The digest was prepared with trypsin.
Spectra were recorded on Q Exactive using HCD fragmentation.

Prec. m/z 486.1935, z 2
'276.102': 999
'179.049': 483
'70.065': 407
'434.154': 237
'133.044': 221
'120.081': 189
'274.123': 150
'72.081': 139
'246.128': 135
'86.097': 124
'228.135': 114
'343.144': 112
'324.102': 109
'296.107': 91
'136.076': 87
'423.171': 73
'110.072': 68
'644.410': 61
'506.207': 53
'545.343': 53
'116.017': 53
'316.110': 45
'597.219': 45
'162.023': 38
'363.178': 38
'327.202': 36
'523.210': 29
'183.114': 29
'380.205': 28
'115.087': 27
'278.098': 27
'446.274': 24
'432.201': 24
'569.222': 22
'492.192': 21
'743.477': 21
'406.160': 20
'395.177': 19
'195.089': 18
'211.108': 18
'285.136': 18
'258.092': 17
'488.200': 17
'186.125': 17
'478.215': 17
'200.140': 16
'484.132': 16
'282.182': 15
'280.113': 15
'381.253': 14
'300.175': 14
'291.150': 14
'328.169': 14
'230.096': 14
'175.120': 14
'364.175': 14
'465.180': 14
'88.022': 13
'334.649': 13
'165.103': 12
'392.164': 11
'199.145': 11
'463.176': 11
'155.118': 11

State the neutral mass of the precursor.
970.372 Da, found by subtracting 1.00728 from the m/z and multiplying the difference by 2.

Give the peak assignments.
  70.065 imm P
  72.081 imm V
  86.097 imm L/I
  133.044 a1
  136.076 imm Y
  179.049 y1
  246.128 a2
  258.092 y2-18
  274.123 b2
  276.102 y2
  296.107 internal-C(+57.02)Y-28
  324.102 internal-C(+57.02)Y
  406.160 a3
  423.171 internal-C(+57.02)YV
  434.154 b3
  569.222 a4
  597.219 b4

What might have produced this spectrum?
C(+57.02)IC(+57.02)YVPC(+57.02) (almost certain)
Likely also present: LNVVVISAR/2 at m/z 485.81, with y1 175.120, b2 228.135, b3 327.202, y4 446.274, y5 545.343, y6 644.410, y7 743.477